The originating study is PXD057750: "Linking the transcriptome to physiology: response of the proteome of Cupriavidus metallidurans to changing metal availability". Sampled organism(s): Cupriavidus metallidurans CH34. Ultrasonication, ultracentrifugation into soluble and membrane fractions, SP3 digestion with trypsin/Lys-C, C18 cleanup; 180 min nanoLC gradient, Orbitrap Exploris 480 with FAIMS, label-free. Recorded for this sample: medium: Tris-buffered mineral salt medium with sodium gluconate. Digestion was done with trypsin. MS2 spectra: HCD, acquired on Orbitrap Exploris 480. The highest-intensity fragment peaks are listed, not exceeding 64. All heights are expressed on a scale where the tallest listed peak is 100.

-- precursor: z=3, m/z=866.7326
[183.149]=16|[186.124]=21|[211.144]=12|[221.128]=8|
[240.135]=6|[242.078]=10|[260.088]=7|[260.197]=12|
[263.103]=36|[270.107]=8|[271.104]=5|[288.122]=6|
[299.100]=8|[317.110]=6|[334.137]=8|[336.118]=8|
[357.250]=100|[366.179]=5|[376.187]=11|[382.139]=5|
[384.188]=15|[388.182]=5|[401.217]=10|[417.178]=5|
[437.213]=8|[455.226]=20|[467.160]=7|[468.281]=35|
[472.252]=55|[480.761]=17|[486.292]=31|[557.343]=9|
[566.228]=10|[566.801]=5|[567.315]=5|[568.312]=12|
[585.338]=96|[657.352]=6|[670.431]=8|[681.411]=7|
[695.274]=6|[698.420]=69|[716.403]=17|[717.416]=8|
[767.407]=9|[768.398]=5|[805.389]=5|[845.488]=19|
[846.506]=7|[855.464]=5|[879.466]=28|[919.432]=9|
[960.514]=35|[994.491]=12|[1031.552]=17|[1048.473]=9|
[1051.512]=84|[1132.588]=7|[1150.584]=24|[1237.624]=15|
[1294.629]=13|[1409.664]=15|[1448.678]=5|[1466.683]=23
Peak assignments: y8 = 919.432, y9 = 1048.473, b3-CH4SO = 240.135
Top hit: VGM[+15.9949]NVRWDGATM[+15.9949]SLEDMVNEGVR - possible